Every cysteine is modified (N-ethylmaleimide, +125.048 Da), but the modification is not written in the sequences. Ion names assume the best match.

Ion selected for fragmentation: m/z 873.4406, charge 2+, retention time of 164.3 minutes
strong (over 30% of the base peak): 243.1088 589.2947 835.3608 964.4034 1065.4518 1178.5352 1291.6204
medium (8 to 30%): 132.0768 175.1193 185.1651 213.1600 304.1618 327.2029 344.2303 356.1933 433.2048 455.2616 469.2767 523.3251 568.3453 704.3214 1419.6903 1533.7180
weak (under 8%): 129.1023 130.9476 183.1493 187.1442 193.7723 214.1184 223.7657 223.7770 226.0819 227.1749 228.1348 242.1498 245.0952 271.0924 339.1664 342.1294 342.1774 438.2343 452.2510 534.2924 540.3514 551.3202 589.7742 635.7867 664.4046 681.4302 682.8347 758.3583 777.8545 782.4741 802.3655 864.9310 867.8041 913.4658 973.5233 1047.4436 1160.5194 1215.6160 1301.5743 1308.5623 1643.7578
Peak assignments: 175.1193 (y1 +R); 304.1618 (y2 +E); 433.2048 (y3 +E); 589.2947 (y5 +GV); 704.3214 (y6 +D); 835.3608 (y7 +M); 964.4034 (y8 +E); 1065.4518 (y9 +T); 1178.5352 (y10 +L); 589.7742 (y10^2+); 1291.6204 (y11 +L); 1419.6903 (y12 +Q); 1533.7180 (y13 +N); 213.1600 (b2 +IV); 327.2029 (b3 +N); 455.2616 (b4 +Q); 568.3453 (b5 +L); 681.4302 (b6 +L); 782.4741 (b7 +T); 1047.4436 (y9-18); 1160.5194 (y10-18); 758.3583 (y13-18^2+); 438.2343 (b4-17); 551.3202 (b5-17); 664.4046 (b6-17); 185.1651 (a2); 540.3514 (a5); 864.9310 (parent-17^2+); 214.1184 (int. VN); 227.1749 (int. LL); 242.1498 (int. QL); 243.1088 (int. NQ); 342.1774 (int. VNQ); 356.1933 (int. NQL); 469.2767 (int. NQLL)
Possible identities: {"IVNQLLTEMDGVEER": "secure"}
Molecular formula: C73H124N20O27S
Theoretical neutral mass: 1744.8665 Da
Share of listed intensity explained: 83%
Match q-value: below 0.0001
Protein's organism: Drosophila melanogaster
Measured neutral mass: 1744.867 Da

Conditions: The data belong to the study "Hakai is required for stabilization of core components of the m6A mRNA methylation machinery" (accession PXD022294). Organism of origin: Drosophila melanogaster. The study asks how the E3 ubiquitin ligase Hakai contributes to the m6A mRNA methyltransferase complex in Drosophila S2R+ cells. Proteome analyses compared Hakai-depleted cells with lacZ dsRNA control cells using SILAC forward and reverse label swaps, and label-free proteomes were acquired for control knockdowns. Sample details: strain: S2R+; material: cells; genotype: control knockdown (lacZ dsRNA). The sample was digested using trypsin. Spectra were recorded on Q Exactive Plus using HCD fragmentation.